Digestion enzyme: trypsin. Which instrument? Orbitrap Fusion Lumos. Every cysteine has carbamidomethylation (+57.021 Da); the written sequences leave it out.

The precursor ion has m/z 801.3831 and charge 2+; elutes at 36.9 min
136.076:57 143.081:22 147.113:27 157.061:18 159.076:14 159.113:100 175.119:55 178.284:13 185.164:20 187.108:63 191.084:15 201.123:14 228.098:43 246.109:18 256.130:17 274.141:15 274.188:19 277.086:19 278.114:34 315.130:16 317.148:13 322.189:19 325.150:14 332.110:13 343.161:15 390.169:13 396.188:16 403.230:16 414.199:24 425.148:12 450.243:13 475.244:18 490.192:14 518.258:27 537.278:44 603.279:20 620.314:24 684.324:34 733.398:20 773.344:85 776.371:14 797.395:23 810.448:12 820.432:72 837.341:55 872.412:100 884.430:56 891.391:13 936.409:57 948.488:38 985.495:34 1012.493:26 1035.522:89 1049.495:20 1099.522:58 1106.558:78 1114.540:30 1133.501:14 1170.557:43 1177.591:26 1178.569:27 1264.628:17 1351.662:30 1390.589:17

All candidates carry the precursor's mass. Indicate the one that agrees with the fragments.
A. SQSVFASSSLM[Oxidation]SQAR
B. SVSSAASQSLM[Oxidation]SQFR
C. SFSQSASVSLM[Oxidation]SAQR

SVSSAASQSLM[Oxidation]SQFR, candidate B. Matched b and y ions by option: 2 for A, 11 for B and 2 for C.

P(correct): 99%
Matched peaks: 175.119 y(1) | 322.189 y(2) | 450.243 y(3) | 537.278 y(4) | 797.395 y(6) | 884.430 y(7) | 1012.493 y(8) | 1099.522 y(9) | 1170.557 y(10) | 187.108 b(2) | 274.141 b(3) | 620.314 y(5)-CH4SO | 733.398 y(6)-CH4SO | 820.432 y(7)-CH4SO | 948.488 y(8)-CH4SO | 1035.522 y(9)-CH4SO | 1106.558 y(10)-CH4SO | 1177.591 y(11)-CH4SO | 1264.628 y(12)-CH4SO | 1351.662 y(13)-CH4SO | 256.130 b(3)-H2O | 343.161 b(4)-H2O | 414.199 b(5)-H2O | 159.113 a(2) | 228.098 int SSA-H2O | 246.109 int SSA | 317.148 int SSAA